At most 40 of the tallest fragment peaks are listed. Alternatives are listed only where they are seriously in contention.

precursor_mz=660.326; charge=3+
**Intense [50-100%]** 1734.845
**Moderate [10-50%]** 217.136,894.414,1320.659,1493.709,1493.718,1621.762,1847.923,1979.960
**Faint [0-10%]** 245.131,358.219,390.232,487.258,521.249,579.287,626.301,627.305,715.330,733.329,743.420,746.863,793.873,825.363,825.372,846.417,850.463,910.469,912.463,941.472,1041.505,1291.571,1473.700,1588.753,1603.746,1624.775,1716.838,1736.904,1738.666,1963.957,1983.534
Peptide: MILEGDFQRPWTDKDK (confidence 90%)
Modifications: none | Chemical formula: C88H135N23O27S | Monoisotopic mass: 1977.9618 Da | Species: Caulobacter vibrioides | Specificity: one end was not made by the enzyme
Labelled peaks: 1734.85: y14, 1621.76: y13, 1320.66: y10, 1847.92: y15, 217.14: a2, 746.86: y12(2+), 245.13: b2, 1716.84: y14-H2O, 1603.75: y13-H2O, 390.23: y3, 487.26: b4, 358.22: b3

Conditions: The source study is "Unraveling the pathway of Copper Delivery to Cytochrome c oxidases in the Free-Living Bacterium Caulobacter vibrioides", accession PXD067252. Sample species: Caulobacter vibrioides NA1000. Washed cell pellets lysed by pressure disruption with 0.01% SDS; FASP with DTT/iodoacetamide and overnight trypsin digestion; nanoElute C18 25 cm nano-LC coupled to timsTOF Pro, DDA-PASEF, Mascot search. The sample: strain: NA1000; material: whole cells. The peptides come from proteins digested with trypsin. The peptides were measured on timsTOF Pro.